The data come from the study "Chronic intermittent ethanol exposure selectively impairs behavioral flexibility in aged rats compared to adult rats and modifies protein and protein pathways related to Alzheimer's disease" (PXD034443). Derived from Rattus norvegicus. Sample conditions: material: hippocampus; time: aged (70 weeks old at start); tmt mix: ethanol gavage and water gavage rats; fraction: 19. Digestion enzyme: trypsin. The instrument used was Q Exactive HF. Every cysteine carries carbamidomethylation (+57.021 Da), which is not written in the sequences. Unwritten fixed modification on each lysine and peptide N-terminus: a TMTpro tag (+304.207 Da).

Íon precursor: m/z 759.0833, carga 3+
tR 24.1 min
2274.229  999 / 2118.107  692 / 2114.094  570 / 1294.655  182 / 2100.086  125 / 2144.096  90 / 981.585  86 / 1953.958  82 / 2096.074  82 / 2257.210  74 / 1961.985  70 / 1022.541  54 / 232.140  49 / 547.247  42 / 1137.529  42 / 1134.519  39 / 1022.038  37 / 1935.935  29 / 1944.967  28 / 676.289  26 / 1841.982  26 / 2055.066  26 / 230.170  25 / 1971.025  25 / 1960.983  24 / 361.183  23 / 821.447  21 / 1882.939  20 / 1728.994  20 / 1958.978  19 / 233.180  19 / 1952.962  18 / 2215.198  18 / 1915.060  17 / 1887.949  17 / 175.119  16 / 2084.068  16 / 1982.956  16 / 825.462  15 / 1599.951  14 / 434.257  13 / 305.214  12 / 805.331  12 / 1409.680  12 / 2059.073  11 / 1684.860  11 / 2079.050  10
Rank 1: EKN(+0.98)GKEEGEEGR (confidence 99%)
Modifications: deamidation on N3; Error: +0.3 ppm; Explained intensity: 14%; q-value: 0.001; From protein: Nodal modulator 1 (Nomo1, D3ZSA9); Location: 714-725; Measured neutral mass: 2274.228 Da; Stretches of unproven order: G4-K5, G8-E9
Ions assigned: y1 175.119; y2 232.140; y3 361.183; y5 547.247; y6 676.289; y7 805.331; y9 1294.655; y10 1409.680; y11 1841.982; b1 434.257; b3 981.585; b6 1599.951; b7 1728.994; b9 1915.060; tag ion 305.214